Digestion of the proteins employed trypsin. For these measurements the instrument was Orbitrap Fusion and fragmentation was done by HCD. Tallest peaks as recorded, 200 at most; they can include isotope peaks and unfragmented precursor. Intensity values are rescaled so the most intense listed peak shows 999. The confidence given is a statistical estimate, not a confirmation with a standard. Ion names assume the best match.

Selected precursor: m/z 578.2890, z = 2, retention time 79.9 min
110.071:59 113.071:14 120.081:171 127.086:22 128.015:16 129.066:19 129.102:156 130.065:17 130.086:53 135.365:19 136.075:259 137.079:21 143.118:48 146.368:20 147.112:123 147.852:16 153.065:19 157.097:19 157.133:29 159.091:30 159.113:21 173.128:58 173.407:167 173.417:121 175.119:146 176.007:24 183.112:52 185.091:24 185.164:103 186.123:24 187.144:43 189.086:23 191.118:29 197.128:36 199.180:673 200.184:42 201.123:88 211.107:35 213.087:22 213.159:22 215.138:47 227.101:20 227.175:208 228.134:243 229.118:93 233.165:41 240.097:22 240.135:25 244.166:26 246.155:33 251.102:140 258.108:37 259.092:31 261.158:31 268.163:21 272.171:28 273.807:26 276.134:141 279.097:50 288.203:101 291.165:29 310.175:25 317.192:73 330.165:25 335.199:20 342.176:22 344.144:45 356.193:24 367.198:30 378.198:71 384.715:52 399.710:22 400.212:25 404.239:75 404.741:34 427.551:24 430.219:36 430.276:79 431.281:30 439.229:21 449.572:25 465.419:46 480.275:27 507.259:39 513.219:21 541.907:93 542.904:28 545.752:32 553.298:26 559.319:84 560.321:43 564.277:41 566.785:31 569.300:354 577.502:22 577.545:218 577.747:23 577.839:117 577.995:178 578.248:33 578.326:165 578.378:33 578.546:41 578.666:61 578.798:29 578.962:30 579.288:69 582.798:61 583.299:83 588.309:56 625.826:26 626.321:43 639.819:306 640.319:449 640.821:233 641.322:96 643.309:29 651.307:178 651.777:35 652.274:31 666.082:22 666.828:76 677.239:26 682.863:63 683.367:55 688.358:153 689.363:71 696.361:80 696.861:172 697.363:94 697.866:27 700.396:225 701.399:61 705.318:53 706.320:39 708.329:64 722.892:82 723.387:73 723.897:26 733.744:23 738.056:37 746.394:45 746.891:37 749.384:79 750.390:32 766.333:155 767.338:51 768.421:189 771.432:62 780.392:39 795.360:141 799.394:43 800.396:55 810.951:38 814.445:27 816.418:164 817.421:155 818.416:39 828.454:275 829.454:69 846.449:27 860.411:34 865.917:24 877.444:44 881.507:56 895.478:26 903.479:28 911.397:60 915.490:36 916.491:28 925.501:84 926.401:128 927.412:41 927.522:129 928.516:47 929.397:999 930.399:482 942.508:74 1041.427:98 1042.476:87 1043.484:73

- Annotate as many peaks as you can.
  y1-H2O (129.102), y1-NH3 (130.086), immonium Y (136.075), immonium Y 13C (137.079), y1 (147.112), immonium W (159.091), y2-H2O (186.123), a2 (199.180), a2 13C (200.184), b2 (227.175), y3 (291.165), y4 (378.198), y5 (564.277), y6 (651.307), y7 (766.333), y7 13C (767.338), y8 (929.397), y8 13C (930.399), y9 (1042.476), y9 13C (1043.484)

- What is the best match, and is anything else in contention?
  LIYDSWSSGK [0.99]